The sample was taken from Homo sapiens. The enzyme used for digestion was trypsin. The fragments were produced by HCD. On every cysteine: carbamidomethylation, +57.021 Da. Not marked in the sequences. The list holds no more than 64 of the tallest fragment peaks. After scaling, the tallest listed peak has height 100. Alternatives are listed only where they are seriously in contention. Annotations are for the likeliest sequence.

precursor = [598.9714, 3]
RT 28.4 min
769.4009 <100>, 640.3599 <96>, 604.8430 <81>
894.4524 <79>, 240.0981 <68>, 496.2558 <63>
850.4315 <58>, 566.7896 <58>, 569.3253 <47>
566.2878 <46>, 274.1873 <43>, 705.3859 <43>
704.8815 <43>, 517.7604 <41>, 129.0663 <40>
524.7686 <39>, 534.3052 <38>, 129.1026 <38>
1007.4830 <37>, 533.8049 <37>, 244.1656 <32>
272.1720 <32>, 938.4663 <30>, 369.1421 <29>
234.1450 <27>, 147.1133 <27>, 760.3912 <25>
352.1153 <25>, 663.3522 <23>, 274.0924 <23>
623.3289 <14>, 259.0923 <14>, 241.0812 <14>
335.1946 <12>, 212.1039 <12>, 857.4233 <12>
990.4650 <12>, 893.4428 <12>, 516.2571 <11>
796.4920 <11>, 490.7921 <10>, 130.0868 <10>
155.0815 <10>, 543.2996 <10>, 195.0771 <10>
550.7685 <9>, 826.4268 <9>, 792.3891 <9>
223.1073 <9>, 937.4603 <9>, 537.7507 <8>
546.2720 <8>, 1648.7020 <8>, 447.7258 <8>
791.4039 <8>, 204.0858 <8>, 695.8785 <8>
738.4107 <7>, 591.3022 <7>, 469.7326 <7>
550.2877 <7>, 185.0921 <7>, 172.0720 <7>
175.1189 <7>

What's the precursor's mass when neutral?
1793.892 Da [(m/z − 1.00728) × 3].

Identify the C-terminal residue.
The residue is lysine (K).

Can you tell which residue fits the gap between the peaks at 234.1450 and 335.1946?
Observed 101.0496, residue mass 101.0477, matched to threonine (T).

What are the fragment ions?
147.11,y1
234.15,y2
335.19,y3
533.80,y10++
569.33,y11++
604.84,y12++
640.36,y13++
704.88,y14++
769.40,y15++
129.10,y1-H2O
130.09,y1-NH3
738.41,y7-H2O
695.88,y14-H2O++
760.39,y15-H2O++
240.10,b2-H2O
241.08,b2-NH3
369.14,b3-H2O
534.31,y10++ iso1
705.39,y14++ iso1

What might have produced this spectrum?
#1 EQEEAAAPRGPPQVTSK	99%

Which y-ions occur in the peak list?
y1, y2, y3, y10, y11, y12, y13, y14 and y15.

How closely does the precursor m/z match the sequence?
The theoretical value, m/z 598.9709, yields a relative error of +0.9 ppm.

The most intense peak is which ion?
Assignment for m/z 769.4009: y15++, i.e. the last 15 residues (EEAAAPRGPPQVTSK), charge 2+.

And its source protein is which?
Exocyst complex component 8 (EXOC8, Q8IYI6), residues 291 to 307.